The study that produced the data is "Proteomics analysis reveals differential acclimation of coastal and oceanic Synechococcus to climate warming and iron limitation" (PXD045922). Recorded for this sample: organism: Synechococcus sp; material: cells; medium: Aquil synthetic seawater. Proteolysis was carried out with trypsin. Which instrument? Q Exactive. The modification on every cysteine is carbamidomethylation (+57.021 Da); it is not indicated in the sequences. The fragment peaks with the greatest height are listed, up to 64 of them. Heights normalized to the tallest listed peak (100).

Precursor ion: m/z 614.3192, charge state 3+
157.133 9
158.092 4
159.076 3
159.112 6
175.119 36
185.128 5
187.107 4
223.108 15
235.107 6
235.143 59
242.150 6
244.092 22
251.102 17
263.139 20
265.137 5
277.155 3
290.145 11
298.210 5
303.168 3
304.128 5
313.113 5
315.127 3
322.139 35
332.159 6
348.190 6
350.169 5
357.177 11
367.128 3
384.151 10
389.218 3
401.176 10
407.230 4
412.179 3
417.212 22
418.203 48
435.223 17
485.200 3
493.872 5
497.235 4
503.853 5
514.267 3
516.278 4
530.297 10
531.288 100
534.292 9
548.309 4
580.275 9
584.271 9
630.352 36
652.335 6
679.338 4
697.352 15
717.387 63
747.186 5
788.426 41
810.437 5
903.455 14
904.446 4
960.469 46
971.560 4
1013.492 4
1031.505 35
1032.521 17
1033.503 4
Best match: YVSYALLAGDASVLQDR (secure, 99%)
PTMs: none | Chemical formula: C82H129N21O27 | Calculated mass: 1839.9367 Da | Explained intensity: 83% | Bonds covered: 14 of 16 | Observed mass: 1839.936 Da | Order not shown by the fragments: Y1-V2, Y4-A5
Peak assignments: 175.119 y1; 290.145 y2; 418.203 y3; 531.288 y4; 630.352 y5; 717.387 y6; 788.426 y7; 903.455 y8; 960.469 y9; 1031.505 y10; 263.139 b2; 350.169 b3; 584.271 b5; 697.352 b6; 810.437 b7; 158.092 y1-NH3; 401.176 y3-NH3; 514.267 y4-NH3; 1013.492 y10-H2O; 332.159 b3-H2O; 679.338 b6-H2O; 235.143 a2; 157.133 internal AL-CO; 159.076 internal AS; 159.112 internal VS-CO; 185.128 internal AL; 187.107 internal VS; 223.108 internal SY-CO; 235.107 internal YA; 242.150 internal LQ; 244.092 internal QD; 251.102 internal SY; 298.210 internal ALL; 304.128 internal SYA-H2O; 315.127 internal AGDA; 322.139 internal SYA; 348.190 internal YAL; 357.177 internal LQD; 435.223 internal SYAL